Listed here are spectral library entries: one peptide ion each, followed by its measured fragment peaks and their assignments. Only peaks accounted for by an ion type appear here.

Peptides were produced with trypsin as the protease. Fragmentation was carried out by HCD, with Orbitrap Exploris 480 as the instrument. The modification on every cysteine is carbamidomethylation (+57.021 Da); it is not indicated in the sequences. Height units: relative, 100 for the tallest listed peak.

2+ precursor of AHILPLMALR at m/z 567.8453
110.0712/11 <imm. H>
157.1336/1 <int. AL-CO>
158.0926/1 <y(1)-NH3>
175.1189/10 <y(1)>
181.1084/15 <a(2)>
183.1492/3 <int. LP-CO>
185.1283/1 <int. AL>
209.1034/100 <b(2)>
211.1443/4 <int. LP>
223.1557/6 <int. HI-CO>
227.1755/1 <int. IL>
251.1503/4 <int. HI>
271.1768/2 <y(2)-NH3>
294.1937/1 <a(3)>
304.1772/3 <b(3)-H2O>
316.1692/1 <int. LMA>
322.1873/54 <b(3)>
324.2277/1 <int. ILP>
342.1841/2 <int. PLM>
407.2766/2 <a(4)>
413.2213/5 <int. PLMA>
435.2718/5 <b(4)>
455.2688/1 <int. LPLM>
473.2536/1 <y(4)-NH3>
490.2800/2 <y(4)>
526.3057/3 <int. PLMAL>
532.3259/4 <b(5)>
603.3647/2 <y(5)>
683.3898/5 <y(6)-NH3>
700.4169/75 <y(6)>
796.4791/3 <y(7)-NH3>
813.5010/53 <y(7)>
926.5847/56 <y(8)>
Match confidence: 0.99

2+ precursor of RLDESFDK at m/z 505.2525
120.0807/67 <imm. F>
129.1022/100 <y(1)-H2O>
130.0862/69 <y(1)-NH3>
147.1127/93 <y(1)>
244.1291/6 <y(2)-H2O>
262.1403/30 <y(2)>
385.2202/22 <b(3)>
409.2081/6 <y(3)>
432.1982/91 <b(7)++>
496.2438/11 <y(4)>
514.2613/21 <b(4)>
573.2980/7 <a(5)>
583.2829/12 <b(5)-H2O>
601.2938/41 <b(5)>
720.3674/36 <a(6)>
748.3610/24 <b(6)>
846.3644/11 <b(7)-NH3>
863.3885/70 <b(7)>
Match confidence: 0.99